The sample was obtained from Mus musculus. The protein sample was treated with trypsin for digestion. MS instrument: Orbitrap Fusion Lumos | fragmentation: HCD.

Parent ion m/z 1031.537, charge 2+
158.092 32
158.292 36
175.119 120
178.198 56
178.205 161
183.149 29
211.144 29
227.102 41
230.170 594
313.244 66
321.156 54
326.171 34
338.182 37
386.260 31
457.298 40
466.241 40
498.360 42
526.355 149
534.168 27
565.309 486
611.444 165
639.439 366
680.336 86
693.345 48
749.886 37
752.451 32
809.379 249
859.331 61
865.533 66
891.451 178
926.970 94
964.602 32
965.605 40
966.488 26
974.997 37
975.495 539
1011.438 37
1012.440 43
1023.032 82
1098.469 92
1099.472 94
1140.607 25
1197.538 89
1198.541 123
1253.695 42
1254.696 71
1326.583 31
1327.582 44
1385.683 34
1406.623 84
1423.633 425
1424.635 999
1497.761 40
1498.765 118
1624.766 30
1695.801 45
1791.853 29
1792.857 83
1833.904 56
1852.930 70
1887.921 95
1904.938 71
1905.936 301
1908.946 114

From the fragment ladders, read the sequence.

Converting the precursor at m/z 1031.537 (2+) to neutral mass gives 2061.059 Da.

Reading the y ions from the C-terminus, with water plus a proton (19.018) as the start:
y1 175.119: +156.101 = R
y2 338.182: +163.063 = Y
y3 466.241: +128.059 = Q
y4 565.309: +99.068 = V
y5 680.336: +115.027 = D
y6 809.379: +129.043 = E
y8 1011.438: +202.059 = a gap that may be A + M, or D + S (this step gives no order)
y9 1098.469: +87.031 = S
y10 1197.538: +99.069 = V
y11 1326.583: +129.045 = E
y12 1423.633: +97.050 = P
MH+ exceeds the last y ion by 638.43, corresponding to a gap of unknown composition

With a proton (1.007) as the starting point, the b ladder from the N-terminus reads:
b2 211.144: +210.137 = a gap that may be L/I + P (this step gives no order)
b4 639.439: +428.295 = a gap that may be A + K(+229.16) (this step gives no order)
b6 865.533: +226.094 = a gap that may be E + P (this step gives no order)
b7 964.602: +99.069 = V
b ion 1253.695: +289.093 = a gap that may be C(+57.02) + E (this step gives no order)
b ion 1497.761: +244.066 = a gap that may be D + E (this step gives no order)

These steps get as far as [gap 210.137][gap 428.295]PEVS[gap 202.059]EDVQYR, leaving the gaps open.

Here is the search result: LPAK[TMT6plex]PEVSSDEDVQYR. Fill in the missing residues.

The gap of 210.137 is LP, calculated 210.137.
The gap of 428.295 is AK[TMT6plex], calculated 428.295.
The gap of 202.059 is SD, calculated 202.059.
Calculated mass 2061.058 Da; observed 2061.059 Da.

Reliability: 0.99
Peak identities: 175.119 y1, 338.182 y2, 466.241 y3, 565.309 y4, 680.336 y5, 809.379 y6, 1011.438 y8, 1098.469 y9, 1197.538 y10, 1326.583 y11, 1423.633 y12, 974.997 y15^2, 211.144 b2, 639.439 b4, 865.533 b6, 964.602 b7, 1253.695 b10, 1497.761 b12, 158.092 y1-17, 321.156 y2-17, 1833.904 y14-18, 966.488 y15-17^2, 183.149 a2, 611.444 a4, 1023.032 parent-17^2, 326.171 internal-PEV, 526.355 internal-PAK[TMT6plex], 752.451 internal-PAK[TMT6plex]PE, 230.170 intact tag, 1012.440 y8 iso1, 1099.472 y9 iso1, 1198.541 y10 iso1, 1327.582 y11 iso1